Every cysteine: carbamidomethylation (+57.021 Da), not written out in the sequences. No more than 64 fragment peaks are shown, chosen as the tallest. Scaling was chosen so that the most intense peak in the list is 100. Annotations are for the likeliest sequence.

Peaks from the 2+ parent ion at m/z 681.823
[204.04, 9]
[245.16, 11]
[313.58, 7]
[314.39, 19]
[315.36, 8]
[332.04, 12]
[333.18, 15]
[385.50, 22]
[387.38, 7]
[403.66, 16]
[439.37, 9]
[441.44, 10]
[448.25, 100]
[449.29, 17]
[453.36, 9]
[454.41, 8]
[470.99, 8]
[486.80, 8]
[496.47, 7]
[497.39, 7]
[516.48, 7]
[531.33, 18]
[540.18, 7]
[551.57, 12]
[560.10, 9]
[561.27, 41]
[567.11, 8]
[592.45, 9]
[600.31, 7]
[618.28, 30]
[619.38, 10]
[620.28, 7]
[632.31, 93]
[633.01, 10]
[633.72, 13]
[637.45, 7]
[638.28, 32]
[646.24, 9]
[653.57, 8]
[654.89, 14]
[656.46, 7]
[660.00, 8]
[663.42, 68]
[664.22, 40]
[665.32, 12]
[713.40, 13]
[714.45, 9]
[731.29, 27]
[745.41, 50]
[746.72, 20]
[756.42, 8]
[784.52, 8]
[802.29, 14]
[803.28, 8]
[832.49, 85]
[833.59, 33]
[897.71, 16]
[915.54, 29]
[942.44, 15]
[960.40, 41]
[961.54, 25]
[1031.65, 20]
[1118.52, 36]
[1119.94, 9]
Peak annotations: y_2 +GK 204.04 | y_3 +E 333.18 | y_4 +D 448.25 | y_5 +I 561.27 | y_6 +A 632.31 | y_7 +L 745.41 | y_8 +S 832.49 | y_9 +Q 960.40 | y_10 +A 1031.65 | y_10++ 516.48 | y_11 +S 1118.52 | b_2 +DE 245.16 | b_3 +S 332.04 | b_5 +AQ 531.33 | b_6 +S 618.28 | b_7 +L 731.29 | b_8 +A 802.29 | b_9 +I 915.54 | b_6-H2O 600.31 | b_7-H2O 713.40 | y_4 iso1 449.29 | b_6 iso1 619.38 | b_8 iso1 803.28 | y_8 iso1 833.59 | y_9 iso1 961.54
Rank 1: DESAQSLAIDEGK
Confidence: 0.99
Runners-up: n/a
Monoisotopic mass: 1361.6311 Da | Share of listed intensity explained: 60% | Bond coverage: 10 of 12 | Precursor neutral mass: 1361.631 Da | Specificity: one end was not made by the enzyme | Order taken from the database: D1-E2, G12-K13

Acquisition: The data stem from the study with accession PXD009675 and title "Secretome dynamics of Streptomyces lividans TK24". Source species: Streptomyces lividans TK24. Experimental condition: strain: TK24; material: culture supernatant (secretome); medium: minimal medium; time: late-log exponential phase; method: in-solution digestion. The digesting enzyme was trypsin. Ion dissociation was performed by CID. The fragment scans are low resolution (about ±0.5 m/z).